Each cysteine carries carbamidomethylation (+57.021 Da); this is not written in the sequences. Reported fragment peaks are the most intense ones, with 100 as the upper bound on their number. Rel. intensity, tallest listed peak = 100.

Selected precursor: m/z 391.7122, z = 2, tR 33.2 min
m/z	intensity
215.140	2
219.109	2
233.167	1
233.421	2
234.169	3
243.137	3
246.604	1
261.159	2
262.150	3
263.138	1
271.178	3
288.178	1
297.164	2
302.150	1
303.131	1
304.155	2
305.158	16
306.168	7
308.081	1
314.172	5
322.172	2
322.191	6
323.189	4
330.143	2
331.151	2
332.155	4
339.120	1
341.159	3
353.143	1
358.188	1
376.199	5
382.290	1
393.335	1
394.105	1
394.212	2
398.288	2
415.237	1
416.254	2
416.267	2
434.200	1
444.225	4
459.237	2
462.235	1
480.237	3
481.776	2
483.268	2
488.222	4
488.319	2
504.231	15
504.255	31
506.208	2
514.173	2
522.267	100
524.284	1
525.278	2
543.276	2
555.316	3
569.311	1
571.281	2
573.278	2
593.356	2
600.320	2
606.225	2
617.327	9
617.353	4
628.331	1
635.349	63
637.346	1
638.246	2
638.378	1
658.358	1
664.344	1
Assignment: LEAAHNK 0.35 or other 0.65
Observed mass: 781.410 Da
Peaks accounted for: y2+ 261.159, b2+ 243.137, b3+ 314.172, b5+ 522.267, b5-H2O+ 504.255, a2+ 215.140

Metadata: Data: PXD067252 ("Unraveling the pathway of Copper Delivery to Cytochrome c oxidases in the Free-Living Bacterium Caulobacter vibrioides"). This sample is of Caulobacter vibrioides NA1000 origin. The protein sample was treated with trypsin for digestion. MS instrument: timsTOF Pro.